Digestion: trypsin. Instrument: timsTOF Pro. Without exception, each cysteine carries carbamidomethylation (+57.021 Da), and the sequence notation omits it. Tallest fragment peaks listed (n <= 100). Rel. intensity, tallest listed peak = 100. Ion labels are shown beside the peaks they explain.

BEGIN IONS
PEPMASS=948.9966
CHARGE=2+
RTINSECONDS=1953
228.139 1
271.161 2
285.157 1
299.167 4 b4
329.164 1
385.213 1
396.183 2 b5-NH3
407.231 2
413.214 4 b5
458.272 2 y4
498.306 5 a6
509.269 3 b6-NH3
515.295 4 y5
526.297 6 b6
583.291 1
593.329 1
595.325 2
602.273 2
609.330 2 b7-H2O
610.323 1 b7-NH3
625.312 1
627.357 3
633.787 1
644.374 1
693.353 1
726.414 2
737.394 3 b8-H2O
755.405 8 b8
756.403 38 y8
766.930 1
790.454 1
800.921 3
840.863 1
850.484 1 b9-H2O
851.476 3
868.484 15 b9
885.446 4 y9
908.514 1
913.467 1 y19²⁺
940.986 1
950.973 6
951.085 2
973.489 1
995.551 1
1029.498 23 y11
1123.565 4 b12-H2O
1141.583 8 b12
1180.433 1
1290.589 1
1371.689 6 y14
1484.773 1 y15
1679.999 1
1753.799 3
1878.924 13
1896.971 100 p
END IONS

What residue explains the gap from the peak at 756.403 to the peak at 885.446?
The gap equals 129.043 and corresponds to glutamate (E), which has a residue mass of 129.043.

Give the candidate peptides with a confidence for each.
AAGVNITQIGSEPGSGPSVR
Confidence in the match: confident
Also possible: none

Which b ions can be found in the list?
b4, b5, b6, b8, b9 and b12.

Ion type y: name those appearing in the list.
y4, y5, y8, y9, y11, y14, y15 and y19.